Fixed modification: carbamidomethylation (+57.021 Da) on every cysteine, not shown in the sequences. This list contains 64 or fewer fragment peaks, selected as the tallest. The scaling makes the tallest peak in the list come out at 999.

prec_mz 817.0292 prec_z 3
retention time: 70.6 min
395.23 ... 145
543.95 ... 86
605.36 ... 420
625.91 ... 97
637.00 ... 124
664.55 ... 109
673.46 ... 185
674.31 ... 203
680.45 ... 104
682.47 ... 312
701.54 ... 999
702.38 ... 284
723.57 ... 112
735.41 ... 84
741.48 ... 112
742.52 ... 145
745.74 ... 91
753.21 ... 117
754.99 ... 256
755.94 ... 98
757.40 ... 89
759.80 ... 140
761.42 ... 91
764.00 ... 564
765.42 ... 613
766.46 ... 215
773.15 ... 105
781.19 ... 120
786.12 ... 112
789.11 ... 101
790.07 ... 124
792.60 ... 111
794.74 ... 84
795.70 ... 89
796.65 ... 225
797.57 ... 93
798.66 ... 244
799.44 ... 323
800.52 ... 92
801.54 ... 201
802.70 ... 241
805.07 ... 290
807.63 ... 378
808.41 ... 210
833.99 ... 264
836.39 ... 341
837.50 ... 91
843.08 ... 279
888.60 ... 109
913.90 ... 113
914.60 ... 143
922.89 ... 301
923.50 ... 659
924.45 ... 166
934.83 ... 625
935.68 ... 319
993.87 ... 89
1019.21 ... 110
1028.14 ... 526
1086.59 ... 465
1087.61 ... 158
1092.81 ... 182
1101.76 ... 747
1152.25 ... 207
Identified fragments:
395.23: y3 +FTK
605.36: y5 +PI
765.42: y6 +C
836.39: y7 +A
923.50: y8 +S
1086.59: y9 +Y
543.95: y9++
680.45: y11++ +CL
773.15: y13++ +GQ
801.54: y14++ +G
888.60: y16++ +SS
674.31: b5
761.42: b6 +S
625.91: b11++
682.47: b12++ +L
764.00: b13++ +Y
807.63: b14++ +S
843.08: b15++ +A
922.89: b16++ +C
1028.14: b18++ +PI
1101.76: b19++ +F
1152.25: b20++ +T
673.46: b12-H2O++
754.99: b13-H2O++
833.99: b15-H2O++
913.90: b16-H2O++
766.46: y6 isotope
837.50: y7 isotope
924.45: y8 isotope
1087.61: y9 isotope
ID: HYNCVSSGGQCLYSACPIFTK
Match confidence: firm, 99%
Modifications: only the fixed ones
Elemental formula: C105H157N29O33S3
Monoisotopic mass: 2448.0661 Da
Matched intensity: 57%
Backbone bonds with an ion: 14 of 20
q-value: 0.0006
From protein: Beta-defensin 1 (DEFB1, P60022)
Residues: 34-54
Order taken from the database: H1-V5, G9-Q10, P17-I18

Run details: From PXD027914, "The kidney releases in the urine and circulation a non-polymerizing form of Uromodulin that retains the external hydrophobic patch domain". The biological material was derived from Homo sapiens. Recorded for this sample: method: Orbitrap Fusion Lumos, trypsin digest, CID. The digesting enzyme was trypsin. Fragmentation method: CID. Expect fragment mass errors of up to 0.5 m/z.